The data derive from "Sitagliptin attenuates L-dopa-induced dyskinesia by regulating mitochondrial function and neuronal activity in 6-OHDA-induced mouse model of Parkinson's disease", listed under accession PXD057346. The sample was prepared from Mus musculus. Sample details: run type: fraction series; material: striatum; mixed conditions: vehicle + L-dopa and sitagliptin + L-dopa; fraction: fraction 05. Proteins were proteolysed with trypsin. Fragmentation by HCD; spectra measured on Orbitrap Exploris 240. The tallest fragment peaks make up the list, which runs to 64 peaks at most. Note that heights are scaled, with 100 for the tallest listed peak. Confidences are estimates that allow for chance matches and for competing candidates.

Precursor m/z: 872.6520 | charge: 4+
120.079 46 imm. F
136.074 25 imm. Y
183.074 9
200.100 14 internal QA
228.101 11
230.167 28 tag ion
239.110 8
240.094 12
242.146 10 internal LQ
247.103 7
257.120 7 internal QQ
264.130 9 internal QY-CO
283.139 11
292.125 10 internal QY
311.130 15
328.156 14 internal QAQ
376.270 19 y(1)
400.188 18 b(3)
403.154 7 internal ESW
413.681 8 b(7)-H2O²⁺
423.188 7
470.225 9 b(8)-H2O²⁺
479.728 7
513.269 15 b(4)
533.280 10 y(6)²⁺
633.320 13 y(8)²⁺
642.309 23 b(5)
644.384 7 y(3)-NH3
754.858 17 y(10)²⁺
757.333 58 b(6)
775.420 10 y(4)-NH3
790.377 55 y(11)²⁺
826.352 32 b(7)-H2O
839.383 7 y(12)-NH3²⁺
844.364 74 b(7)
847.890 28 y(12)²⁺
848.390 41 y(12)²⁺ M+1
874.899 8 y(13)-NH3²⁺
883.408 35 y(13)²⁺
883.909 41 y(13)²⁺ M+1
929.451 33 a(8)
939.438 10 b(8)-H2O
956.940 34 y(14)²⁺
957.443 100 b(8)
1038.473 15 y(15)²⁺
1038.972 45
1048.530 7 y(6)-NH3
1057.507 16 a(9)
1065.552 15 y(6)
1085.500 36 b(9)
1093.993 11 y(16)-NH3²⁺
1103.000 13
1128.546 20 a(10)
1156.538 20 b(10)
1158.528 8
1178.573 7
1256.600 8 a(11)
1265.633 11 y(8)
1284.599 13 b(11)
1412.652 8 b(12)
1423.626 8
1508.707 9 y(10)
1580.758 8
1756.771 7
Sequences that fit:
* RQDLEDSLQAQQYFADANEAESWMREK[+229.1629] (confidence 99%)
Formula: C146[13C]4H228N41[15N]O52S; Mass error: -15.0 ppm; Bonds covered: 18 of 26; Protein match: Spectrin alpha chain, non-erythrocytic 1 (Sptan1, P16546); Location: 883-909; Organism: Mus musculus; Observed mass: 3486.579 Da; Order not shown by the fragments: R1-D3, N18-E19, A20-E21, S22-E26